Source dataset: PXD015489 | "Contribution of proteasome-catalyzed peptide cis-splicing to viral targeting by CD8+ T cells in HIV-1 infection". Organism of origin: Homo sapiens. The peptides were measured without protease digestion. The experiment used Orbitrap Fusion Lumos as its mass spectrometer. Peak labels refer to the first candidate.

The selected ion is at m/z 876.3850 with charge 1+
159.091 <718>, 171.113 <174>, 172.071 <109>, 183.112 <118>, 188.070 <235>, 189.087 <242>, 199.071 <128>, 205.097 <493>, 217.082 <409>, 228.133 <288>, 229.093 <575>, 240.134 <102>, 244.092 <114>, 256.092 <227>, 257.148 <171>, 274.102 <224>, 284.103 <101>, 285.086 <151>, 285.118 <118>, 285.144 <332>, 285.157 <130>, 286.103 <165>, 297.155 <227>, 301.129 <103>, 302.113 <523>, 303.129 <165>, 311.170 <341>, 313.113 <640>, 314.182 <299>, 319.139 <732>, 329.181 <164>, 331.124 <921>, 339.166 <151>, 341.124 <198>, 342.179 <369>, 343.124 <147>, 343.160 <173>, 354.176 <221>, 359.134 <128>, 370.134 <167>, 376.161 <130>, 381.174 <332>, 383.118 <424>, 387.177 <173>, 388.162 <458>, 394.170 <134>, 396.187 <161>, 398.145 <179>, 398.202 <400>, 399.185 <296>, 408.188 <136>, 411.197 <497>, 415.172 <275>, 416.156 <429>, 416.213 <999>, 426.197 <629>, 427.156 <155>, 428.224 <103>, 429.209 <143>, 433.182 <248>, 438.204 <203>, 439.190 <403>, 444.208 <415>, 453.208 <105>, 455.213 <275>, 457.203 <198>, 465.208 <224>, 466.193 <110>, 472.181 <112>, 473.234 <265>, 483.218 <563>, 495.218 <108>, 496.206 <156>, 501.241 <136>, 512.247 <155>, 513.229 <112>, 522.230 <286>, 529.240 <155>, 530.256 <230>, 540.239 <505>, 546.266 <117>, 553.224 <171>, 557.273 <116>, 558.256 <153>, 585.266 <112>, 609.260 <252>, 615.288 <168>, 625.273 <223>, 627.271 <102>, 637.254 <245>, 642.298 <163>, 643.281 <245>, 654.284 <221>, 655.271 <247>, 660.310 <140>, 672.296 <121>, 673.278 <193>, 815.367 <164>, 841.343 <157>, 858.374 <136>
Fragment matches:
* 205.10 = y1 +W
* 319.14 = y2 +N
* 376.16 = y3 +G
* 433.18 = y4 +G
* 546.27 = y5 +L
* 660.31 = y7 +GG
* 217.08 = b2 +SE
* 274.10 = b3 +G
* 331.12 = b4 +G
* 444.21 = b5 +L
* 558.26 = b7 +GG
* 672.30 = b8 +N
* 301.13 = y2-H2O
* 415.17 = y4-H2O
* 416.16 = y4-NH3
* 529.24 = y5-NH3
* 643.28 = y7-NH3
* 313.11 = b4-H2O
* 426.20 = b5-H2O
* 483.22 = b6-H2O
* 540.24 = b7-H2O
* 654.28 = b8-H2O
* 655.27 = b8-NH3
* 189.09 = a2
* 303.13 = a4
* 416.21 = a5
* 530.26 = a7
* 858.37 = precursor-H2O
* 228.13 = int(GGL)
* 229.09 = int(GGN)
* 244.09 = int(EGG)
* 285.16 = int(GGLG)
* 342.18 = int(LGGN)
* 159.09 = immonium W
What it could be:
- SEGGLGGNW: 0.99
Modifications: none
Chemical formula: C37H53N11O14
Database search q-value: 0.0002
Source protein: Cation-independent mannose-6-phosphate receptor (IGF2R, P11717)
Location: 786-794
Observed mass: 875.378 Da